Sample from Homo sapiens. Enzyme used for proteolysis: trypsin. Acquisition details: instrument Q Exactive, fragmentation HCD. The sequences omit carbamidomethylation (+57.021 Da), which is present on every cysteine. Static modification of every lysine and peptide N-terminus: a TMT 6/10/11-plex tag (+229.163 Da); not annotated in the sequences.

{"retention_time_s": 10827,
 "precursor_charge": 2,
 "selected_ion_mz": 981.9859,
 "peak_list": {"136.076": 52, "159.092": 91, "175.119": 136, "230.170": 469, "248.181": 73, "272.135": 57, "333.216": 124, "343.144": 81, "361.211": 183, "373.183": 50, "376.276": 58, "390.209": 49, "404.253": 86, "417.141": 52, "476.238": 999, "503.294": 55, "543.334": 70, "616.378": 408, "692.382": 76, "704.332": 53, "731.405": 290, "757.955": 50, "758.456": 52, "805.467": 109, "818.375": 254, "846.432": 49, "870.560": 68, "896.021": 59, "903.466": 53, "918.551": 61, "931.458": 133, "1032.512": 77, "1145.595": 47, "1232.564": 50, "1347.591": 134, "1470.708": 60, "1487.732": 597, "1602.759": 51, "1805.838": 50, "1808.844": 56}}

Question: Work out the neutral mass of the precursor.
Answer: 1961.957 Da, obtained as 2 × (m/z − 1.00728).

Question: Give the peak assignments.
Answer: y1 +R = 175.119 | y3 +TN = 390.209 | y4 +I = 503.294 | y5 +I = 616.378 | y6 +D = 731.405 | y7 +D = 846.432 | y8 +W = 1032.512 | y9 +I = 1145.595 | y12 +PMN = 1487.732 | y13 +D = 1602.759 | b1 +M = 361.211 | b2 +D = 476.238 | b4 +PM = 704.332 | b5 +N = 818.375 | b6 +I = 931.458 | b8 +WD = 1232.564 | b9 +D = 1347.591 | y2-NH3 = 272.135 | y3-NH3 = 373.183 | y12-NH3 = 1470.708 | a1 = 333.216 | a6 = 903.466 | internal-PMN = 343.144 | internal-WDD = 417.141 | immonium W = 159.092 | intact tag = 230.170

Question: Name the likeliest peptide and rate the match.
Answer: {"MDPMNIWDDIITNR": "99%"}

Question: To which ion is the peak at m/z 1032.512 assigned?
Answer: m/z 1032.512 corresponds to y8, i.e. the last 8 residues (WDDIITNR), charge 1+.

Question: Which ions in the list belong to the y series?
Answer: y1, y3, y4, y5, y6, y7, y8, y9, y12 and y13.